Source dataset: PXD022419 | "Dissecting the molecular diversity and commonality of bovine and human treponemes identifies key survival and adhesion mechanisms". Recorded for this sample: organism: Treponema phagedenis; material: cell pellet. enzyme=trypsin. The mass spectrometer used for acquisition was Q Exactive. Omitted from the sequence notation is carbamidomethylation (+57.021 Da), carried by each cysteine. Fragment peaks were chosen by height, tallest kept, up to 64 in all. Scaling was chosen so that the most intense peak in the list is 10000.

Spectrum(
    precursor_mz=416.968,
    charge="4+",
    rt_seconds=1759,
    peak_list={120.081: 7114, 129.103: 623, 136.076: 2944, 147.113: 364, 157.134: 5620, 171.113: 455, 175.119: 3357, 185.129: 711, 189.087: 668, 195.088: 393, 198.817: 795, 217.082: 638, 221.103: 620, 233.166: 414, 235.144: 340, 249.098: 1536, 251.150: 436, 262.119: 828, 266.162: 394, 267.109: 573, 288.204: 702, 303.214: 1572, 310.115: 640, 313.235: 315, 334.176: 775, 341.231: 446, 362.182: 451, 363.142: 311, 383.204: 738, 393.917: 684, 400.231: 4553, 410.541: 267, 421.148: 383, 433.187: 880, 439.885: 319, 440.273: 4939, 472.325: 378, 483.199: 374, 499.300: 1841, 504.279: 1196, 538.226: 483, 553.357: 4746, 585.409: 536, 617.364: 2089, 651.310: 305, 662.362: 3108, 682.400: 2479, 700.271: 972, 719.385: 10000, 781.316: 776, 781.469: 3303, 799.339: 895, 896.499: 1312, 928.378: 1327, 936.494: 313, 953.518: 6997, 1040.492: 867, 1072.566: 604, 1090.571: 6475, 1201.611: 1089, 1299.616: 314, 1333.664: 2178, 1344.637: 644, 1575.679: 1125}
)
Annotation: 120.081 (imm. F), 157.134 (a2), 175.119 (y1), 185.129 (b2), 195.088 (HG internal), 249.098 (EH-H2O internal), 251.150 (LH internal), 262.119 (FN internal), 266.162 (HK internal), 267.109 (EH internal), 303.214 (y2), 310.115 (HGD internal), 440.273 (y3), 553.357 (y4), 682.400 (y5), 781.469 (y6), 896.499 (y7), 936.494 (y8-NH3), 953.518 (y8), 1072.566 (y9-H2O), 1090.571 (y9), 1201.611 (y10-H2O), 1333.664 (y11), 1344.637 (b12-H2O)
Top hit: ALFNEHGDVELHKR, 0.99
Modifications: none
Formula: C73H113N23O22
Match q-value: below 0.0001
From protein: Ribonucleoside-diphosphate reductase subunit beta (nrdB, A0A0B7GXB1)
Looks chimeric with: IGYVPQR [z=2] - 171.113 (b2), 334.176 (b3), 400.231 (y3), 499.300 (y4), 662.362 (y5), 719.385 (y6)